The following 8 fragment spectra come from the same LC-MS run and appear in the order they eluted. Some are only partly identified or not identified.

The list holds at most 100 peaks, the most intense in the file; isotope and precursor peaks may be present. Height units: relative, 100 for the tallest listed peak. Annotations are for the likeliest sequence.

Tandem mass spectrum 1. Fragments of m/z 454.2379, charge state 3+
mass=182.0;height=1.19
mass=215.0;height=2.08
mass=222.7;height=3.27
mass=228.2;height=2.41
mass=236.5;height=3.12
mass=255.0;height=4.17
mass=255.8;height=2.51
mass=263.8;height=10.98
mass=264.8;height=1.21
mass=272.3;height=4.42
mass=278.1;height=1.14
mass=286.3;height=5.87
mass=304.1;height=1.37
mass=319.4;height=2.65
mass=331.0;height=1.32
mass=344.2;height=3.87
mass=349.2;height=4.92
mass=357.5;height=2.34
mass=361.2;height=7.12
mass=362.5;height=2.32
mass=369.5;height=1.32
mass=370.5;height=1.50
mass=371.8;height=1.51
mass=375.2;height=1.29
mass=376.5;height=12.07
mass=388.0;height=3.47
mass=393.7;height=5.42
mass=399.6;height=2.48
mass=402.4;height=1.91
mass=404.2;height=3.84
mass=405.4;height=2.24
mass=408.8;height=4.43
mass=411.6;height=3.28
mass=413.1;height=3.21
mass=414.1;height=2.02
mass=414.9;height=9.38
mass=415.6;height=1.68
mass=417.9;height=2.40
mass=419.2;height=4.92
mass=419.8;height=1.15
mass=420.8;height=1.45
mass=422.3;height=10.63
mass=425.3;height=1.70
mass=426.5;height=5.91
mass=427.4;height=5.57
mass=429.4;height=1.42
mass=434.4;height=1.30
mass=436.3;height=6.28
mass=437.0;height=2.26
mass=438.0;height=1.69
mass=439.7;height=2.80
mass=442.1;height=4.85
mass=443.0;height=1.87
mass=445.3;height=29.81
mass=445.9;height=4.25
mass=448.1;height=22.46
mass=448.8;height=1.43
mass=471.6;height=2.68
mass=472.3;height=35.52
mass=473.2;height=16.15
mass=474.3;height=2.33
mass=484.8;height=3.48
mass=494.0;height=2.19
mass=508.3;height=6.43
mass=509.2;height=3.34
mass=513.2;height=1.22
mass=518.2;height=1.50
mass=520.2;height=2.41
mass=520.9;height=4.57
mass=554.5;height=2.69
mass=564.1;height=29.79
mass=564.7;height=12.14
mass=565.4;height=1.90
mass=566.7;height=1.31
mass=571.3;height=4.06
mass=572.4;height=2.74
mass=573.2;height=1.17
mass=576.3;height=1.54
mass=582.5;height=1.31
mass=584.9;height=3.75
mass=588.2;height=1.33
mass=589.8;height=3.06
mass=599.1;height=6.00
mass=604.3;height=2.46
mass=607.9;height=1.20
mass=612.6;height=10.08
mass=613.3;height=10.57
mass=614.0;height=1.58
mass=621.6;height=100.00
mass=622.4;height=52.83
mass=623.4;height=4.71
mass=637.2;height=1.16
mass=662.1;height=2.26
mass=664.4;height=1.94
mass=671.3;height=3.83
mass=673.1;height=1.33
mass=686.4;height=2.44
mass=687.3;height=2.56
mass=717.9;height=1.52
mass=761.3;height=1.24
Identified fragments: 376.5 -> y1, 361.2 -> b1, 508.3 -> b2, 472.3 -> y3-H2O
What it could be:
#1 [TMT6plex]-MFESM[Oxidation]GGK[TMT6plex]: 30%

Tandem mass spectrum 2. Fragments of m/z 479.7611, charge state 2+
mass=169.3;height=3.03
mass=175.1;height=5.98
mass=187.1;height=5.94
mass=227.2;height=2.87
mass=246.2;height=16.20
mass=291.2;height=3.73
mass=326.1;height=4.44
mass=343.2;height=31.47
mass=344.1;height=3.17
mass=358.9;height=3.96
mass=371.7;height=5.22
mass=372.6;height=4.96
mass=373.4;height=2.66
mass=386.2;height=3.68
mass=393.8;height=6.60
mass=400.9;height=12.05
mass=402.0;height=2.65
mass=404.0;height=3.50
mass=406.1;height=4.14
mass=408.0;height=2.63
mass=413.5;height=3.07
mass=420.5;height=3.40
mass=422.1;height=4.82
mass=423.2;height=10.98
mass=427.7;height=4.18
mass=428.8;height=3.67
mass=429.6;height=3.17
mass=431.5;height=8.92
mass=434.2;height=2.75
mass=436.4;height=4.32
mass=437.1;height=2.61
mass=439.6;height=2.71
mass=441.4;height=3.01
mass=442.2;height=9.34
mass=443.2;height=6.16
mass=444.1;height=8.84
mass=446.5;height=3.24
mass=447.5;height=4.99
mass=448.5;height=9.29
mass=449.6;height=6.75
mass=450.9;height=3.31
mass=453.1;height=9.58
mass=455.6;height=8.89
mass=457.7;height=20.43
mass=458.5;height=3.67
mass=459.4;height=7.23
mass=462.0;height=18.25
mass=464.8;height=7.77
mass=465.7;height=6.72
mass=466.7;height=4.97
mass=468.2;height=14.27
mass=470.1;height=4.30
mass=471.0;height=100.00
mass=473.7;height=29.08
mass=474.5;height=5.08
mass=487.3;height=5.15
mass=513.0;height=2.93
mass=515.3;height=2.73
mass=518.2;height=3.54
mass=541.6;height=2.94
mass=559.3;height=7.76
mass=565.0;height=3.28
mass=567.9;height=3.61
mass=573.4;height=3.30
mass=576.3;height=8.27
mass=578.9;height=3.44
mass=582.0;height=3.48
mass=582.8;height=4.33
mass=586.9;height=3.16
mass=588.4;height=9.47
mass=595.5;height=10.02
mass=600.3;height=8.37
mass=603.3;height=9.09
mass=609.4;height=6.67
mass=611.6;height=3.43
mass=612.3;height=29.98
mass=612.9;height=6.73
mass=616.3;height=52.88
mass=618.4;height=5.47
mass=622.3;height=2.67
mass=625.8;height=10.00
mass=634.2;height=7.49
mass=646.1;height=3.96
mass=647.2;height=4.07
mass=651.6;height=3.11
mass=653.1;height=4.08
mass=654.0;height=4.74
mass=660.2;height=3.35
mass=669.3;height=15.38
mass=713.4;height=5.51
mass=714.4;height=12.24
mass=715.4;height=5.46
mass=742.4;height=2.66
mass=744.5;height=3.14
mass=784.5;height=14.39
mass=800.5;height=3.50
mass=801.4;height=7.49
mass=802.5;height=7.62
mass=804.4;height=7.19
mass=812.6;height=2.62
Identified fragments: nothing assigned
What it could be: no confident match

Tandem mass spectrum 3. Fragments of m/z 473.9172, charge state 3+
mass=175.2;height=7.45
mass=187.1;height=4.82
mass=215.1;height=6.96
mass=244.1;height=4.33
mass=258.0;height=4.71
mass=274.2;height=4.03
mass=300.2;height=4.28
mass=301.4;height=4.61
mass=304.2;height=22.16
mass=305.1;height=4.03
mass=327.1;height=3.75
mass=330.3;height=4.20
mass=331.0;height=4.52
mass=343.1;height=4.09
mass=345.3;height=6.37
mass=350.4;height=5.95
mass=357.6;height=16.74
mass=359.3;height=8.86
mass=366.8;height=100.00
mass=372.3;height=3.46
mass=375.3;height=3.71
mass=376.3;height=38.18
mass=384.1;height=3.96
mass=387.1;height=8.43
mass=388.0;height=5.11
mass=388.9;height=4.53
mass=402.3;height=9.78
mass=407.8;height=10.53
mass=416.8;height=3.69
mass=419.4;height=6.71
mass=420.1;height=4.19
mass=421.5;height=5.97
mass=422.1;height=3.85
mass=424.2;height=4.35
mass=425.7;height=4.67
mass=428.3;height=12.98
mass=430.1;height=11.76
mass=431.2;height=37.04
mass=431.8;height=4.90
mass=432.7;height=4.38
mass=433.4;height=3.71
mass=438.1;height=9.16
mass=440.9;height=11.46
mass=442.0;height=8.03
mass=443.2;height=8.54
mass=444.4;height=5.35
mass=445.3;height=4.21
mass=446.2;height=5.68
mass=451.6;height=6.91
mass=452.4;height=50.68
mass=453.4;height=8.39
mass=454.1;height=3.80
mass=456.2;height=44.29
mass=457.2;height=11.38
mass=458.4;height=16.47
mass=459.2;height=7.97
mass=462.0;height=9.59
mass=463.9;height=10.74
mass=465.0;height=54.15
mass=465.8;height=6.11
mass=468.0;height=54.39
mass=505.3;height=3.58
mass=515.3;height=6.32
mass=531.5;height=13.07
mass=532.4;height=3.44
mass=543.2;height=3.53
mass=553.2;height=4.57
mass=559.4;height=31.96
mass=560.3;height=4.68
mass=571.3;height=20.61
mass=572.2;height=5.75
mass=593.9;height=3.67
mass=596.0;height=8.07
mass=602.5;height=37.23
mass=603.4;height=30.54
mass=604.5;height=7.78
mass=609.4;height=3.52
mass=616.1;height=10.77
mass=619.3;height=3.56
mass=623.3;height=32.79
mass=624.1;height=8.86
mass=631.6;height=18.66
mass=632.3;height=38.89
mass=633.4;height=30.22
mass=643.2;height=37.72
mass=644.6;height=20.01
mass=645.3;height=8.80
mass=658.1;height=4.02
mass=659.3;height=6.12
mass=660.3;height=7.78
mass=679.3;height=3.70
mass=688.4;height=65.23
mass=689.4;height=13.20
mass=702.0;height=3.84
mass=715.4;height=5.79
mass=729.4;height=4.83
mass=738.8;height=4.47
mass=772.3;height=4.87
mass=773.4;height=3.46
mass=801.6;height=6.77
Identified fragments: 175.2 -> y1, 619.3 -> y5, 366.8 -> y6++, 431.2 -> y7++, 359.3 -> b1, 430.1 -> b2, 559.4 -> b3, 688.4 -> b4, 801.6 -> b5, 623.3 -> b9++, 428.3 -> y3-NH3, 402.3 -> a2, 531.5 -> y9++ or a3, 468.0 -> prec-H2O+++, 560.3 -> b3 iso1, 689.4 -> b4 iso1
What it could be:
#1 [TMT6plex]-EAEEISSNRR: 98%
Modified residues: a TMT 6/10/11-plex tag on the N-terminus

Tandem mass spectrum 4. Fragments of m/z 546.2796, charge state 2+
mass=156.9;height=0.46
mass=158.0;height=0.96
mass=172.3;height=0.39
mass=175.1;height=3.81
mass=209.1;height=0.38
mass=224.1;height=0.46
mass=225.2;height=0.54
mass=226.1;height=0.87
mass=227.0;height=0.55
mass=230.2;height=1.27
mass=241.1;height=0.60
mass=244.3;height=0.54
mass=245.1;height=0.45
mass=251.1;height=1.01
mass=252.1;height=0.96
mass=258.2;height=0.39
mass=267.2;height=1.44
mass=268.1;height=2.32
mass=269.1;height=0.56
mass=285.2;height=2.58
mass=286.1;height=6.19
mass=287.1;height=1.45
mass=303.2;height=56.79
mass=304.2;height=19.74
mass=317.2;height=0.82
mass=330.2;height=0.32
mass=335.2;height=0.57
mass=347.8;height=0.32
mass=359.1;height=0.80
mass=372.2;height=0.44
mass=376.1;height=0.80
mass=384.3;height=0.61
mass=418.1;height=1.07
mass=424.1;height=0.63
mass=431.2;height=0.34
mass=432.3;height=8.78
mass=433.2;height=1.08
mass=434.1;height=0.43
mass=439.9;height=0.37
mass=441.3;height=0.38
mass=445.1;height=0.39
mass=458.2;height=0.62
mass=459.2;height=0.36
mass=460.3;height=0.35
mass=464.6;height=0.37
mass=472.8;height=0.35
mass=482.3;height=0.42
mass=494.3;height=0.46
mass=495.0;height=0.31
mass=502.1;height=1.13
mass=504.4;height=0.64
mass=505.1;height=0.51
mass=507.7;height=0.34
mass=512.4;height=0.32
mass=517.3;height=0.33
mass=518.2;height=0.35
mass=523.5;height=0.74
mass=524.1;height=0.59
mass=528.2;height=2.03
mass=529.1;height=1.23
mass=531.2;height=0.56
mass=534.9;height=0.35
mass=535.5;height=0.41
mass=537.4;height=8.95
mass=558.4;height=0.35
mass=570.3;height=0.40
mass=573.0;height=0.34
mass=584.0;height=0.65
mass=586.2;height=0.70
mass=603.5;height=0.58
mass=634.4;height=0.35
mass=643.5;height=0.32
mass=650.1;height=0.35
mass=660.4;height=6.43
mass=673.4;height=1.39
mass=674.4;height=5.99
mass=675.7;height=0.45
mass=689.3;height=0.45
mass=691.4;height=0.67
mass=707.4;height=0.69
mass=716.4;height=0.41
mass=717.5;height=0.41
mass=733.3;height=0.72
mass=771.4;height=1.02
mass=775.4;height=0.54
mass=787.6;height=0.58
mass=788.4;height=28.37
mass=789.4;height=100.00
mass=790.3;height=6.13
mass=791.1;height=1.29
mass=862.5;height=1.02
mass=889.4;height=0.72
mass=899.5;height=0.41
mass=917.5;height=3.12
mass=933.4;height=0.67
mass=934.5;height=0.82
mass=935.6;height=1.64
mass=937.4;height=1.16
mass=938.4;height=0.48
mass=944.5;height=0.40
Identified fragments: 175.1 -> y1, 303.2 -> y2, 660.4 -> y5, 432.3 -> b2, 674.4 -> b4, 789.4 -> b5, 917.5 -> b6, 285.2 -> y2-H2O, 286.1 -> y2-NH3, 528.2 -> b3-NH3, 537.4 -> prec-H2O++, 433.2 -> b2 iso1, 790.3 -> b5 iso1
What it could be:
#1 [TMT6plex]-SDLEDQR: 70%

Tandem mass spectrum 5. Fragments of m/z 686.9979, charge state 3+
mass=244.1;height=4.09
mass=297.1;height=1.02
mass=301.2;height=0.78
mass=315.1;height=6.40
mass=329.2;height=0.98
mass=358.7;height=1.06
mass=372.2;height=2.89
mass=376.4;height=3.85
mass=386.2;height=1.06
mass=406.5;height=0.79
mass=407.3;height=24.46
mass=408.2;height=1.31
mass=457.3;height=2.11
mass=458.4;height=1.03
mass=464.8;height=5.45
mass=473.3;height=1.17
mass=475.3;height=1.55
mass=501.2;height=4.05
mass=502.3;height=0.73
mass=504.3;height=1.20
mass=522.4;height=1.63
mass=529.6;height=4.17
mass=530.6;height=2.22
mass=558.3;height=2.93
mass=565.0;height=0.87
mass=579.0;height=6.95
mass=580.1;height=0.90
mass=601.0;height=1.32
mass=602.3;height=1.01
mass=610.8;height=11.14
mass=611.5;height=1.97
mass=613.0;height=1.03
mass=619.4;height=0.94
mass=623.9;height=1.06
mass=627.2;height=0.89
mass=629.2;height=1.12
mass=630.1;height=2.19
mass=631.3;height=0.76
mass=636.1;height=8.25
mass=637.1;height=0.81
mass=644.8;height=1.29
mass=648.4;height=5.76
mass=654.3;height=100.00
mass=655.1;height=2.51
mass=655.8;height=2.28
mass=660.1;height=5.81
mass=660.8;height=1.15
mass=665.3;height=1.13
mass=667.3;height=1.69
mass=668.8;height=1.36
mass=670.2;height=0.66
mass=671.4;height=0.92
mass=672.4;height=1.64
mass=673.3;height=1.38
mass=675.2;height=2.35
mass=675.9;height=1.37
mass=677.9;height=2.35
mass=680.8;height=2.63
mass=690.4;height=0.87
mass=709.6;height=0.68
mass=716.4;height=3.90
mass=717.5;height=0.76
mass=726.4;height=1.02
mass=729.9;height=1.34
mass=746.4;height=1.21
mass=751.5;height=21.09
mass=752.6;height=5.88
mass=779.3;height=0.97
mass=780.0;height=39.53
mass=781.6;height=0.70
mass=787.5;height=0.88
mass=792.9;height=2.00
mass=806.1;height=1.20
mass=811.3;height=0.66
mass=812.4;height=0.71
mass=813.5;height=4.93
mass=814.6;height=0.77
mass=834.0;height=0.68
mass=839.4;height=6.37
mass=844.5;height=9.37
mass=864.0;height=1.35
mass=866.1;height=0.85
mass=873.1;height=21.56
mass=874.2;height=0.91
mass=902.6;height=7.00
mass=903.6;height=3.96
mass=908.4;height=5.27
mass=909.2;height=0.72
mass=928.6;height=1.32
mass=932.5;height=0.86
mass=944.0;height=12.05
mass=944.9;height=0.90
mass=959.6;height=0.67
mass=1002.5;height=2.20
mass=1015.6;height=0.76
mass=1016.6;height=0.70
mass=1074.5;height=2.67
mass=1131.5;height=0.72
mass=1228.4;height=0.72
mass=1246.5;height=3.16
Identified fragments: nothing assigned
What it could be: no peptide assigned

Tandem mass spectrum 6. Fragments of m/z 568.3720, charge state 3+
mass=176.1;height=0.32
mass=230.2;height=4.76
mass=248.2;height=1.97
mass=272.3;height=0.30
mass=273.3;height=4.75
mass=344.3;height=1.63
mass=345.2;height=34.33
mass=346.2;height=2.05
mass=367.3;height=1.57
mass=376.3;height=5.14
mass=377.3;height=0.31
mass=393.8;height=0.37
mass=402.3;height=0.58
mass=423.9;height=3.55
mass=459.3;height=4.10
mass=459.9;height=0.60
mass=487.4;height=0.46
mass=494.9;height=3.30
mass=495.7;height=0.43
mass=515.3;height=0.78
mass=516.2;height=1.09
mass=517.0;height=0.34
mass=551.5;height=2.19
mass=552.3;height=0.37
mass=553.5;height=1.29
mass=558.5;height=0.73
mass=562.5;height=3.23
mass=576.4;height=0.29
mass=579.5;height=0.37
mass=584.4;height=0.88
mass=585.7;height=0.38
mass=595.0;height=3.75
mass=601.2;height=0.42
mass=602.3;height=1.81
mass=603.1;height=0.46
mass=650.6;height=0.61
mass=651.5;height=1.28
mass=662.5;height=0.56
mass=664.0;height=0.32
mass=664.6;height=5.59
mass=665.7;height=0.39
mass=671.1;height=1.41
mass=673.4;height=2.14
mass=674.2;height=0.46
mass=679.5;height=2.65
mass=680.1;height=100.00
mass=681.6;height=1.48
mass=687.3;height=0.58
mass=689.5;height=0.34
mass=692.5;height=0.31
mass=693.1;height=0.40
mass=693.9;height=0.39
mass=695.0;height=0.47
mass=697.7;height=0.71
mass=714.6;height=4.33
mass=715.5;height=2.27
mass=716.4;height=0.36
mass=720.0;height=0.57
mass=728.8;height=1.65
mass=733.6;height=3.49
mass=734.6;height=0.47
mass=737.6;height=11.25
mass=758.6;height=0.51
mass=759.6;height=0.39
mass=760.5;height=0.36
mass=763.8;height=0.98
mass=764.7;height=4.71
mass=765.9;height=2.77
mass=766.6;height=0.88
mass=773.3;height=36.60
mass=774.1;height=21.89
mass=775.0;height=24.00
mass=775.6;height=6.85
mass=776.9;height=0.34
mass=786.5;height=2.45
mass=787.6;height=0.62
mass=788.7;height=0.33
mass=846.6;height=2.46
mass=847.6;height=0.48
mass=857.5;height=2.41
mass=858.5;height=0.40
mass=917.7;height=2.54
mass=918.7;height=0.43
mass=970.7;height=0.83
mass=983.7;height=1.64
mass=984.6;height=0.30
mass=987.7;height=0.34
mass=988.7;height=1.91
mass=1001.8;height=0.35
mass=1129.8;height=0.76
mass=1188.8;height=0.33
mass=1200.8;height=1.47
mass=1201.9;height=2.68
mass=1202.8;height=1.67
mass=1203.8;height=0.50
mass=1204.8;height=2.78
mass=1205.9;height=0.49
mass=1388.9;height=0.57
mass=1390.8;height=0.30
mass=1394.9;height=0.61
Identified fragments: 376.3 -> y1, 733.6 -> y2, 846.6 -> y3, 423.9 -> y3++, 917.7 -> y4, 459.3 -> y4++, 786.5 -> b5, 857.5 -> b6, 664.6 -> b8++, 562.5 -> prec-H2O+++, 377.3 -> y1 iso1, 734.6 -> y2 iso1, 787.6 -> b5 iso1, 847.6 -> y3 iso1, 858.5 -> b6 iso1, 918.7 -> y4 iso1
What it could be:
#1 [TMT6plex]-LEISNAIK[TMT6plex]K[TMT6plex]: 80%

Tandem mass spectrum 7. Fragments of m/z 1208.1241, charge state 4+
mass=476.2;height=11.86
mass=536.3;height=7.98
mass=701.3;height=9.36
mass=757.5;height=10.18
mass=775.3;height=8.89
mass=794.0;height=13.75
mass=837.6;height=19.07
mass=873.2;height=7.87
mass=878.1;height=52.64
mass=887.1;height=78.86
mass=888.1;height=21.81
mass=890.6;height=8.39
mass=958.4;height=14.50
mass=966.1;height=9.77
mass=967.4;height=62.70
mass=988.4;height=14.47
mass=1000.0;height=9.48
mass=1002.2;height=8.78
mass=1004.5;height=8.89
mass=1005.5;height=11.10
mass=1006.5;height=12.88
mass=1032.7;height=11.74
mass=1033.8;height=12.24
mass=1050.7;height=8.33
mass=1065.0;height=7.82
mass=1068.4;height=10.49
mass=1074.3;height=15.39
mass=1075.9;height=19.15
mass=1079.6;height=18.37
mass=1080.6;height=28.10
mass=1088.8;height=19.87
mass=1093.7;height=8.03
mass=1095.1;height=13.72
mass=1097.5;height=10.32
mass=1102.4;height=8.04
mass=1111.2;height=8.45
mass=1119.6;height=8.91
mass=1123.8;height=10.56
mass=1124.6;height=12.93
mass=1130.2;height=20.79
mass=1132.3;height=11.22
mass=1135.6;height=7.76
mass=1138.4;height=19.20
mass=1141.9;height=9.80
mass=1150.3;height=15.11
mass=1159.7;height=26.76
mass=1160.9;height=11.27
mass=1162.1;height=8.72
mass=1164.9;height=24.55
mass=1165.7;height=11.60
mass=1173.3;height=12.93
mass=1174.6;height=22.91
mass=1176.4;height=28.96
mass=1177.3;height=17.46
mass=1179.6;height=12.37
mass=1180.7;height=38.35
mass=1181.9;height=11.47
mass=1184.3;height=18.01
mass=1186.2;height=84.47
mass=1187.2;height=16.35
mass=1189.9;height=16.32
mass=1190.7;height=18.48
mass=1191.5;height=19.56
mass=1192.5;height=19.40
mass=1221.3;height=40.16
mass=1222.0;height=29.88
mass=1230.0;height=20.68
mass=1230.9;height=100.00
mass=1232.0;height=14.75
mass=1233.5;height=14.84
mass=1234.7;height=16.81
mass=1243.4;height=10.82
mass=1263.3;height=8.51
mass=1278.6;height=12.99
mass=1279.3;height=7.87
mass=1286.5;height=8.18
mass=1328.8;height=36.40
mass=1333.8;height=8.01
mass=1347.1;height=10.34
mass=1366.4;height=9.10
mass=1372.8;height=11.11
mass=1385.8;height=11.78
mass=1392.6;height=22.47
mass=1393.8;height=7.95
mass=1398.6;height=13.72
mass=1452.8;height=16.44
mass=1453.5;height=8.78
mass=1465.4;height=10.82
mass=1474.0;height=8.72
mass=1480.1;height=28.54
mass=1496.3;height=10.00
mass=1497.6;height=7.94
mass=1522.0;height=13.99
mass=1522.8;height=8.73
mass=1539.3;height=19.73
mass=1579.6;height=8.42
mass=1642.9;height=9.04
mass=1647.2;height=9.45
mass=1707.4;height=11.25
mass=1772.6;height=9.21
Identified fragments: 775.3 -> y4, 890.6 -> y5, 1005.5 -> y6, 1186.2 -> y19++, 1286.5 -> y21++, 701.3 -> b4, 988.4 -> b7, 794.0 -> b10++, 837.6 -> b11++, 887.1 -> b12++, 1130.2 -> b16++, 1221.3 -> b18-H2O++
What it could be:
#1 [TMT6plex]-DLDQDGDK[TMT6plex]QLSVPEFISLPVGTVENQQGQDIDDNWVK[TMT6plex]: 90%
Modified residues: a TMT 6/10/11-plex tag on the N-terminus, a TMT 6/10/11-plex tag on K8 and a TMT 6/10/11-plex tag on K37

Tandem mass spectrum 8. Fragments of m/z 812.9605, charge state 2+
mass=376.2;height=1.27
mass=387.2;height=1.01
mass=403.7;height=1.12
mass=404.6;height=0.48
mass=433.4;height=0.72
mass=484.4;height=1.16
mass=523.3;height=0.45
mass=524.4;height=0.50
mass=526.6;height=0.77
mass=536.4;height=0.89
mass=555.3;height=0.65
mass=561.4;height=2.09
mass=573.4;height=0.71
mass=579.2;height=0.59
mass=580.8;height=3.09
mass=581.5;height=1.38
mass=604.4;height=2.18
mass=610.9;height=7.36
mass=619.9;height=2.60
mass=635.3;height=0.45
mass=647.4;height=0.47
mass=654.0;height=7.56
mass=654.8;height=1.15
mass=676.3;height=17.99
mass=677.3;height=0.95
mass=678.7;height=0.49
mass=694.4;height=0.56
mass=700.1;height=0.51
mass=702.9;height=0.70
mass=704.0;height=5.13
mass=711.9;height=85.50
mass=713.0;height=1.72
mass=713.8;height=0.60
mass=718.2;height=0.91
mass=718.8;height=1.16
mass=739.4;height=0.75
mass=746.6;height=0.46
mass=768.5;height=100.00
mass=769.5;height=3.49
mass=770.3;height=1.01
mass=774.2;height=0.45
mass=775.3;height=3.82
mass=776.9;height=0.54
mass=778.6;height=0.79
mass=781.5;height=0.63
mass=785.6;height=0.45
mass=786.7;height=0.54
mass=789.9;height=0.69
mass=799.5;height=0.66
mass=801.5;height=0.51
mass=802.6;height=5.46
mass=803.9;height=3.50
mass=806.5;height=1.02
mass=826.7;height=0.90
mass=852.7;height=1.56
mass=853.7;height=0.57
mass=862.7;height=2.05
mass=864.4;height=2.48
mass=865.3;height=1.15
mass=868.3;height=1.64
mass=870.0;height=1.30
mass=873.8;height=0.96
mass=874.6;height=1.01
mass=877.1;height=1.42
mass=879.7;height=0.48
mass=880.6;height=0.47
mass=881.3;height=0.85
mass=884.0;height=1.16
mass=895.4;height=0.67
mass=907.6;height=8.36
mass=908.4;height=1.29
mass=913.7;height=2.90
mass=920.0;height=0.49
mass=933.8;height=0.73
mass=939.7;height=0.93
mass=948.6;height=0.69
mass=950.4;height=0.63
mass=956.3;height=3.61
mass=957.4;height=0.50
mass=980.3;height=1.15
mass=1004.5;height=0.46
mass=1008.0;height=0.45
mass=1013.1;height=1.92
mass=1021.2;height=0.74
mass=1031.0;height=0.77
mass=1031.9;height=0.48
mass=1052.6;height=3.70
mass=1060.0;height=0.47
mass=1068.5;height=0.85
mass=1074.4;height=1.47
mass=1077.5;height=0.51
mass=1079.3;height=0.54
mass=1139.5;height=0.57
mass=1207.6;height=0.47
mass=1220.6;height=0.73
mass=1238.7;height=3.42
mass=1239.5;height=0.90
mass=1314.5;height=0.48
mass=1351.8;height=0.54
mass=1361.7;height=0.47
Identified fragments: 1052.6 -> b7, 1238.7 -> b9, 676.3 -> b10++, 803.9 -> prec-H2O++, 1239.5 -> b9 iso1
What it could be:
#1 [TMT6plex]-YFAQEAISVLALA: 85%
Modified residues: a TMT 6/10/11-plex tag on the N-terminus

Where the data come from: The sample was taken from Homo sapiens. Sample conditions: fraction: 2. The protease used was trypsin. Measured on Orbitrap Fusion Lumos (CID). Fragments were measured at unit resolution, so match them within 0.5 m/z.